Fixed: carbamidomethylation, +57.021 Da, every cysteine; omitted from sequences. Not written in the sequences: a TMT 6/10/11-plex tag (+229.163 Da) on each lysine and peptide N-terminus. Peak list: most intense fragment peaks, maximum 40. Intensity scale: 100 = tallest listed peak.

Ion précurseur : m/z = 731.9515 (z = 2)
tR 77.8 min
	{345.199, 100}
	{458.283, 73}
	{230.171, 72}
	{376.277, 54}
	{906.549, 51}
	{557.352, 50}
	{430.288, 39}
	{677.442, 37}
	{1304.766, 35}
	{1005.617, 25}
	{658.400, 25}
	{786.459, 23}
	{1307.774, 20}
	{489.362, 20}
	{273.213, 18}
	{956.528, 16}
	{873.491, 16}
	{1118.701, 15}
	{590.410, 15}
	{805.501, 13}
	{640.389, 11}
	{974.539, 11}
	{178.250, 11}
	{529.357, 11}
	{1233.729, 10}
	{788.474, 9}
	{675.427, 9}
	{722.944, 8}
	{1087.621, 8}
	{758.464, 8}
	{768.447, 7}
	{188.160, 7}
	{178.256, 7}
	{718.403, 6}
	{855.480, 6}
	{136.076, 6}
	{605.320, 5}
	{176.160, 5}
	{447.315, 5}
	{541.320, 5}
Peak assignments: 376.28 -> y1+, 489.36 -> y2+, 590.41 -> y3+, 677.44 -> y4+, 805.50 -> y5+, 906.55 -> y6+, 1005.62 -> y7+, 1118.70 -> y8+, 345.20 -> b1+, 458.28 -> b2+, 557.35 -> b3+, 658.40 -> b4+, 786.46 -> b5+, 873.49 -> b6+, 974.54 -> b7+, 1087.62 -> b8+, 788.47 -> y5-NH3+, 640.39 -> b4-H2O+, 768.45 -> b5-H2O+, 855.48 -> b6-H2O+, 956.53 -> b7-H2O+, 430.29 -> a2+, 529.36 -> a3+, 758.46 -> a5+, 722.94 -> prec-H2O++, 230.17 -> tag ion
Proposed peptides:
1. DIVTQSTLK, 99%
PTMs: only the fixed ones; Theoretical neutral mass: 1461.8808 Da; Precursor error: +5.2 ppm; Protein's organism: Desulfitobacterium hafniense; Neutral mass: 1461.888 Da; Stretches of unproven order: none

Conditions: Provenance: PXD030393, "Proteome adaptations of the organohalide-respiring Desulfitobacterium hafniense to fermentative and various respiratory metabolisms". Organism: Desulfitobacterium hafniense DCB-2. Recorded for this sample: strain: DCB-2; material: cells; extract: OFF-Gel peptide fraction; fraction: 06. Digestion protease: trypsin. Spectra were acquired by HCD fragmentation; the instrument was Orbitrap Fusion Lumos.